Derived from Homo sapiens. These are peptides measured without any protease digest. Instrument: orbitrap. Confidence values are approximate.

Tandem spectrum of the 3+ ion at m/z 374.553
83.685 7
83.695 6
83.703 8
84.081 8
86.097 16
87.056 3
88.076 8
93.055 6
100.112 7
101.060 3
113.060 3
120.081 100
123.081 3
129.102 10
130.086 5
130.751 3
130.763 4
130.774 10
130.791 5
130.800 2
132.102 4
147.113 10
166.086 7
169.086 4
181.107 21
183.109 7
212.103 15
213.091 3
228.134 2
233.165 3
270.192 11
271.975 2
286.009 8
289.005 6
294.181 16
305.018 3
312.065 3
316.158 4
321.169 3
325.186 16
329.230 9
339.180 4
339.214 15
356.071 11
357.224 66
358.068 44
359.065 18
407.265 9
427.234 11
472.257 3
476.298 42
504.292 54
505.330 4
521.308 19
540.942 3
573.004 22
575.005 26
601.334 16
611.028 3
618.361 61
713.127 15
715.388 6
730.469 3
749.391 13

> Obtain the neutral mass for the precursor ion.
1120.637 Da, obtained as 3 × (m/z − 1.00728).

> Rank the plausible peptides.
{"RLSFPNLFK": "confident"}

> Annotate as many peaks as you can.
Imm-K-17 84.081
Imm-L/I 86.097
Imm-N 87.056
Imm-F 120.081
y1-18 129.102
y1-17 130.086
y1 147.113
internal-PN 212.103
internal-NL 228.134
b2 270.192
y2 294.181
internal-PNL 325.186
a3 329.230
b3-18 339.214
b3 357.224
y3 407.265
internal-FPNL 472.257
a4 476.298
b4 504.292
y4 521.308
y5 618.361
b6 715.388

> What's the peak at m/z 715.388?
Identity of m/z 715.388: b6 - the first 6 residues (RLSFPN), charge 1+.

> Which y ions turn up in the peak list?
y1, y2, y3, y4 and y5.